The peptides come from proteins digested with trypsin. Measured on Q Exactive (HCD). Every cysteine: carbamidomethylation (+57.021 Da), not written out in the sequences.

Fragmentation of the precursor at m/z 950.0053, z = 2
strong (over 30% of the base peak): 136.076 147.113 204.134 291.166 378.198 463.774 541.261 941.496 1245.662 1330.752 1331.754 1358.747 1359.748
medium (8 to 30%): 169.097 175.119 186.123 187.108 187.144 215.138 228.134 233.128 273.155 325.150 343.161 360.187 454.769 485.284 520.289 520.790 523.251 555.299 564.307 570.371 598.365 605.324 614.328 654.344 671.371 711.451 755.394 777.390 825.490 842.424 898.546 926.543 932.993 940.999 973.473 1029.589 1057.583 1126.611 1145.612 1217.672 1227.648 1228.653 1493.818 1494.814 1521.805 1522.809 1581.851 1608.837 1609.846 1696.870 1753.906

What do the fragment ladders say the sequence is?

The precursor has m/z 950.0053 and charge 2+, which gives a neutral mass of 1897.996 Da.

The y series is read from the C-terminus and starts from water plus a proton (19.018):
y1 147.113: +128.095 = K
y2 204.134: +57.021 = G
y3 291.166: +87.032 = S
y4 378.198: +87.032 = S
y5 541.261: +163.063 = Y
y6 654.344: +113.083 = L/I
y7 755.394: +101.050 = T
y8 842.424: +87.030 = S
y9 973.473: +131.049 = M
End of the y ladder to MH+: 925.53 = residues not identified by this step

b ladder, starting at 1.007 for a proton, read from the N-terminus:
b ion 485.284: +484.277 = residues not identified by this step
b ion 598.365: +113.081 = L/I
b ion 711.451: +113.086 = L/I
b ion 825.490: +114.039 = N
b ion 926.543: +101.053 = T
b ion 1057.583: +131.040 = M
b ion 1245.662: +188.079 = possibly G + M, or S + T
b ion 1358.747: +113.085 = L/I
b ion 1521.805: +163.058 = Y
b ion 1608.837: +87.032 = S
MH+ - H2O - last b ion: 272.16 = residues not identified by this step

The steps fix [gap 484.277]LLNTMSTLYSSGK, where a mass stands for residues that they leave open. L stands for leucine or isoleucine, which have the same mass.

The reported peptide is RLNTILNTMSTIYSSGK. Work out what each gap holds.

Gap 484.277 -> RLNT (484.276)
The peptide's calculated mass is 1897.993 Da.

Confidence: firm, 99%
Fragment annotation:
147.113  y1
204.134  y2
291.166  y3
378.198  y4
541.261  y5
654.344  y6
755.394  y7
842.424  y8
973.473  y9
485.284  b4
598.365  b5
711.451  b6
825.490  b7
926.543  b8
463.774  b8++
1057.583  b9
1245.662  b11
1358.747  b12
1521.805  b13
1608.837  b14
186.123  y2-H2O
187.108  y2-NH3
273.155  y3-H2O
360.187  y4-H2O
523.251  y5-H2O
454.769  b8-H2O++
520.289  b9-H2O++
1126.611  b10-H2O
1227.648  b11-H2O
614.328  b11-H2O++
570.371  a5
898.546  a8
1029.589  a9
1217.672  a11
1330.752  a12
1493.818  a13
940.999  prec-H2O++
941.496  prec-NH3++
187.144  internal-TI-CO
215.138  internal-TI
228.134  internal-LN
136.076  imm. Y
520.790  b9-H2O++ M+1
1228.653  b11-H2O M+1
1331.754  a12 M+1
1359.748  b12 M+1
1522.809  b13 M+1
1609.846  b14 M+1